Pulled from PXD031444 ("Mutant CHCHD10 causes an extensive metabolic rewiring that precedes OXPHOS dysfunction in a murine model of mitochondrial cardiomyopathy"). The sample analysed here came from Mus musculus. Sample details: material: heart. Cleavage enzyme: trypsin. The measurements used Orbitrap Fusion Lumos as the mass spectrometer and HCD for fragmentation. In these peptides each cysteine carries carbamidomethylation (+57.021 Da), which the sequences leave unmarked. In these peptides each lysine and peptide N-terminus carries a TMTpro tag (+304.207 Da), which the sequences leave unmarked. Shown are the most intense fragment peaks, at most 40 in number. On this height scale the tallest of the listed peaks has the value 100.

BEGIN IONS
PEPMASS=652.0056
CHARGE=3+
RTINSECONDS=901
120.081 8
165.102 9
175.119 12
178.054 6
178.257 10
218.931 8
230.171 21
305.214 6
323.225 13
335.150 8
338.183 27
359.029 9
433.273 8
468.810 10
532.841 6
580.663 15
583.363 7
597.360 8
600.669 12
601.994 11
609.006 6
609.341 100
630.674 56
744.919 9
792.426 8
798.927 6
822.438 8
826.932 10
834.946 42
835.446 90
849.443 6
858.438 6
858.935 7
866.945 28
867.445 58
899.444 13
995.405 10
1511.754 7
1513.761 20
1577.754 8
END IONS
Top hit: QAKQEM[Oxidation]M[Oxidation]EYR, probability 90%
PTMs: oxidation on M6 and oxidation on M7 | Elemental formula: C70[13C]14H138N18[15N]4O26S2 | Calculated mass: 1952.9945 Da | Error: +0.2 ppm | Matched intensity: 19% | Backbone bonds with an ion: 6 of 9 | Protein match: Desmin (Des, P31001) | Taxon: Mus musculus | Observed mass: 1952.995 Da
Identified fragments: 175.12 y1; 305.21 tag ion; 338.18 y2; 433.27 b1; 468.81 b3^2+; 532.84 b4^2+; 597.36 b5^2+; 630.67 parent-CH4SO^3+